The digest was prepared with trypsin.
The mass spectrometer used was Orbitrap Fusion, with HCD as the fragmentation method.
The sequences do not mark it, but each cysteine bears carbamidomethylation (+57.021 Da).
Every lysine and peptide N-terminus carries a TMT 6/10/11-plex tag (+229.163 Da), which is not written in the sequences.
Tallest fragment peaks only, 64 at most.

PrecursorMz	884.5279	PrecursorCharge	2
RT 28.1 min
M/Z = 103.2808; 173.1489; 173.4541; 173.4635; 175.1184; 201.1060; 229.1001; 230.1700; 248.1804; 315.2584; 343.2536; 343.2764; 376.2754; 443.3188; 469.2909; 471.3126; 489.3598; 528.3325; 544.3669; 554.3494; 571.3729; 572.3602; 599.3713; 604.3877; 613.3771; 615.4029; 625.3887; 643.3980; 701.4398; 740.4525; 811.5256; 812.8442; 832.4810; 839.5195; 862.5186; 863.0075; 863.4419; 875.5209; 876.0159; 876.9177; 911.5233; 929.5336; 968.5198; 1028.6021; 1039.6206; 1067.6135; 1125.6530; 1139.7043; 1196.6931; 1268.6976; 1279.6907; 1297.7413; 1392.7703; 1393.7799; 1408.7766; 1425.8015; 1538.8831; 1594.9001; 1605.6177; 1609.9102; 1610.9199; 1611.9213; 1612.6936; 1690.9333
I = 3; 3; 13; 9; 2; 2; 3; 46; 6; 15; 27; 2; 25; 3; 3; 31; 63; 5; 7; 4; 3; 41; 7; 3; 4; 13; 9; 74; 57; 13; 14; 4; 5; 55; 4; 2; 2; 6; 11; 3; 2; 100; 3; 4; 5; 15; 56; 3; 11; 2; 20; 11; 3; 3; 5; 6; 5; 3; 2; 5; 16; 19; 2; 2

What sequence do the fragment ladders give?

At charge 2+, a precursor m/z of 884.5279 gives a neutral mass of 1767.041 Da.

y ions, from the C-terminus, starting at water plus a proton (19.018):
y1 376.2754: +357.2576 = K(+229.16)
y2 489.3598: +113.0844 = L/I
y3 604.3877: +115.0279 = D
y4 701.4398: +97.0521 = P
y5 832.4810: +131.0412 = M
y6 929.5336: +97.0526 = P
y7 1028.6021: +99.0685 = V
y8 1125.6530: +97.0509 = P
y9 1196.6931: +71.0401 = A
y10 1297.7413: +101.0482 = T
y11 1425.8015: +128.0602 = Q
Mass difference, last y ion to MH+: 342.25 = L/I with the terminal +229.16

b series, read from the N-terminus, beginning at a proton (1.007):
b1 343.2536: +342.2463 = L/I with the terminal +229.16
b2 471.3126: +128.0590 = Q
b3 572.3602: +101.0476 = T
b4 643.3980: +71.0378 = A
b5 740.4525: +97.0545 = P
b6 839.5195: +99.0670 = V
b8 1067.6135: +228.0940 = possibly D + L/I, or E + V, or M + P, or N + N
b10 1279.6907: +212.0772 = possibly D + P
b11 1392.7703: +113.0796 = L/I
Subtracting water and the last b ion from MH+: 357.27 = K(+229.16)

The matched peptide is LQTAPVPMPDLK, calculated mass 1767.037 Da. Caveat: nothing in these steps tells L from I.

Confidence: secure, 99%
Matched peaks:
* 376.2754 = y1 +K
* 489.3598 = y2 +L
* 604.3877 = y3 +D
* 701.4398 = y4 +P
* 832.4810 = y5 +M
* 929.5336 = y6 +P
* 1028.6021 = y7 +V
* 1125.6530 = y8 +P
* 1196.6931 = y9 +A
* 1297.7413 = y10 +T
* 1425.8015 = y11 +Q
* 343.2536 = b1 +L
* 471.3126 = b2 +Q
* 572.3602 = b3 +T
* 643.3980 = b4 +A
* 740.4525 = b5 +P
* 839.5195 = b6 +V
* 1067.6135 = b8 +PM
* 1279.6907 = b10 +PD
* 1392.7703 = b11 +L
* 911.5233 = y6-H2O
* 1408.7766 = y11-NH3
* 554.3494 = b3-H2O
* 625.3887 = b4-H2O
* 315.2584 = a1
* 443.3188 = a2
* 544.3669 = a3
* 615.4029 = a4
* 811.5256 = a6
* 1039.6206 = a8
* 875.5209 = precursor-H2O++
* 876.0159 = precursor-NH3++
* 201.1060 = internal PM-CO
* 229.1001 = internal PM
* 230.1700 = tag ion
* 1393.7799 = b11 isotope